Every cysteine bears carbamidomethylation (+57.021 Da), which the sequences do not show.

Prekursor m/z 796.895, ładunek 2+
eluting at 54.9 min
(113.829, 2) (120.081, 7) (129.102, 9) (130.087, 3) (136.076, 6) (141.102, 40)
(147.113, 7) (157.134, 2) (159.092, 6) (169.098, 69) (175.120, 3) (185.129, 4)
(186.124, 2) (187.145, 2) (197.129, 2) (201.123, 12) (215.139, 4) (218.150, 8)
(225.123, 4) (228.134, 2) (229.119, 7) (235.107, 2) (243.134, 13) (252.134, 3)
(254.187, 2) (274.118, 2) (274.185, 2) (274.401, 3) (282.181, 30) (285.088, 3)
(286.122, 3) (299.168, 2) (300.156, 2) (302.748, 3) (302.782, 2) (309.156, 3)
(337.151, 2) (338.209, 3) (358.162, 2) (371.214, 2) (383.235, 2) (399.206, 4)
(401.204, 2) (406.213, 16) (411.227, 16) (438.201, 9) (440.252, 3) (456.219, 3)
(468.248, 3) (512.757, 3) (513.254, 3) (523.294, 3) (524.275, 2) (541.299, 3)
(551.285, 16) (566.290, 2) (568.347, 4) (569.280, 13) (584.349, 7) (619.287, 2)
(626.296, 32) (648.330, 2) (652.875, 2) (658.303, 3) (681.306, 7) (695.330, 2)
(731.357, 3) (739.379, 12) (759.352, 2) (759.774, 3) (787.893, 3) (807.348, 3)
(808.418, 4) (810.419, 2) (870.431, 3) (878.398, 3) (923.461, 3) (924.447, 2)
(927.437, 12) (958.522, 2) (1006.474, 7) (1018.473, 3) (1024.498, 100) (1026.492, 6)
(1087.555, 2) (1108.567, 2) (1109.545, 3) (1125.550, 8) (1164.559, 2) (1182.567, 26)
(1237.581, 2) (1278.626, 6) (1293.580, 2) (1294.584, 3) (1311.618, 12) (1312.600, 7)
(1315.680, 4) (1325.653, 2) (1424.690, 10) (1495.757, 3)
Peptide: PALEGTPGMIGYGMAK
Chance of being right: 0.99
Alternatives: none
Elemental formula: C70H113N17O21S2
Explained intensity: 74%
Cleavages seen: 14 of 15
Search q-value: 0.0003
Peaks accounted for: 1024.50 b11, 169.10 b2, 141.10 a2, 626.30 y6, 282.18 b3, 1182.57 y12, 406.21 y4, 551.29 b6-H2O, 411.23 b4, 569.28 y5, 243.13 int(LE), 739.38 y7, 201.12 y2-NH3, 927.44 y9, 1311.62 y13, 1424.69 y14, 129.10 y1-H2O, 218.15 y2, 1125.55 y11, 147.11 y1, 136.08 imm. Y, 185.13 int(AL), 215.14 int(LE-CO), 225.12 int(LE-H2O), 399.21 int(PGMI), 286.12 int(PGM), 787.89 precursor-H2O(2+), 130.09 y1-NH3, 468.25 b5, 440.25 a5, 1495.76 y15, 513.25 y10(2+) M+1, 1294.58 y13-NH3, 870.43 y8, 512.76 y10(2+), 300.16 int(LEG), 1164.56 y12-H2O, 157.13 int(AL-CO), 1293.58 y13-H2O, 401.20 int(LEGT), 648.33 b7-H2O, 254.19 a3

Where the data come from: Species sampled: Drosophila melanogaster. The study examines how the CELF family RNA-binding protein Bruno 1 (Bru1) controls myofibril assembly, growth and maturation and a developmental splicing transition in Drosophila indirect flight muscle. Whole-proteome label-free mass spectrometry compared control (w1118) and bru1 mutant (bru1M2) flight muscle at 72 h after puparium formation and in 1-day adults, with 4 biological replicates per genotype, alongside mRNA-Seq. Recorded for this sample: material: flight muscle. The enzyme used for digestion was trypsin. Which instrument and fragmentation? Q Exactive HF and HCD.